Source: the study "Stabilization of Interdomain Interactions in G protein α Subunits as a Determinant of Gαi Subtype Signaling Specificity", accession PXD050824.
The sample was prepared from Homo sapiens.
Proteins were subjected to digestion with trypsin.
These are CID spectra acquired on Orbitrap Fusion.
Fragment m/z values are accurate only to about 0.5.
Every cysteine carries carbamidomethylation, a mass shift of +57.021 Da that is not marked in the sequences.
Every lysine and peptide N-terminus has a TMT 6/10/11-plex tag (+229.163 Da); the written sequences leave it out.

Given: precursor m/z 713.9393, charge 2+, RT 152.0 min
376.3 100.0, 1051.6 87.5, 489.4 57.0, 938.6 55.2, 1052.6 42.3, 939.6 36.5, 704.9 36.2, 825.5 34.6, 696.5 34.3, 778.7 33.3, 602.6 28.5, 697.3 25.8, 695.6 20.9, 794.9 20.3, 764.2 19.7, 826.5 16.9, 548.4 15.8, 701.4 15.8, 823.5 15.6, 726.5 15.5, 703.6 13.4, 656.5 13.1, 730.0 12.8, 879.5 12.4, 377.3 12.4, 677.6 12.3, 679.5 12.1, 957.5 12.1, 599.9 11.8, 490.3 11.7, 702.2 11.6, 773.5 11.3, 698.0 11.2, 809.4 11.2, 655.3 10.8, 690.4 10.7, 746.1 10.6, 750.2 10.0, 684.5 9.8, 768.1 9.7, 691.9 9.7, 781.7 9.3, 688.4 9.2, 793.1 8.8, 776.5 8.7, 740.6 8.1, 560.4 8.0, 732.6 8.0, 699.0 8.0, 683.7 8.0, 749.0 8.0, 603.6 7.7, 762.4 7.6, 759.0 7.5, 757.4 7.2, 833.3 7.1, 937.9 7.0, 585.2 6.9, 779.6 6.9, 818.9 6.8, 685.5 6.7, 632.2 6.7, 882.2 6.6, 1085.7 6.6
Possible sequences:
1) M[+15.9949]IYATLLK, 0.98
PTMs: oxidation on M1; Calculated mass: 1425.8671 Da; Matched intensity: 47%; Bond coverage: 5 of 7; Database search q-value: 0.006; Protein: WD repeat-containing protein 17 (WDR17, Q8IZU2); Position in protein: 1238-1245; Neutral mass: 1425.864 Da; Residues whose order the peaks leave open: M1-I2, Y3-A4
Annotated peaks: {"y1": 376.3, "b7": 1051.6, "y2": 489.4, "b6": 938.6, "b7 isotope": 1052.6, "b6 isotope": 939.6, "precursor-H2O 2+": 704.9, "b5": 825.5, "y3": 602.6, "b5 isotope": 826.5, "y4": 703.6, "b2": 490.3, "y3 isotope": 603.6}